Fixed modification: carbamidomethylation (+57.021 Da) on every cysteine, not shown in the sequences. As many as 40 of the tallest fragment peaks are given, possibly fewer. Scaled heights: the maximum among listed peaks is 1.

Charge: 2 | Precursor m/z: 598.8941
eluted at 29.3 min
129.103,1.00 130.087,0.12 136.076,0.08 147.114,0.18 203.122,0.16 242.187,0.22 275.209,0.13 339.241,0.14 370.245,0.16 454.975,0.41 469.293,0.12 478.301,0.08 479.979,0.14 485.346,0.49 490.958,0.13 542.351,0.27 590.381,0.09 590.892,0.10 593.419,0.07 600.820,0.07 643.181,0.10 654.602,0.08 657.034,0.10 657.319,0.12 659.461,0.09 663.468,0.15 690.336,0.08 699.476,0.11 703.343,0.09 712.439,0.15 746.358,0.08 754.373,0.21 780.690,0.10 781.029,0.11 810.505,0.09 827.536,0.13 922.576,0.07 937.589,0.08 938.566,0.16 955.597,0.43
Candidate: LKQQTIPLKK - 0.99
Chemical formula: C55H101N15O14; Calculated monoisotopic mass: 1195.7652 Da; Mass error: +7.0 ppm; Source protein: HAUS augmin-like complex subunit 1 (HAUS1, Q96CS2); Protein positions: 227-236; Taxon: Homo sapiens; Order not shown by the fragments: T5-I6, P7-L8
Labelled peaks: 129.103 = y1-H2O, 485.346 = y4, 955.597 = y8, 542.351 = y9 2+, 242.187 = b2, 147.114 = y1, 370.245 = b3, 938.566 = y8-NH3, 712.439 = b6, 339.241 = internal PLK, 275.209 = y2, 827.536 = y7, 130.087 = y1-NH3, 469.293 = y8-H2O 2+, 699.476 = y6, 590.381 = p-NH3 2+, 810.505 = y7-NH3, 478.301 = y8 2+, 937.589 = y8-H2O, 922.576 = b8

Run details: The sample was obtained from Homo sapiens. Protein digestion was performed with trypsin. For these spectra the fragmentation method was HCD.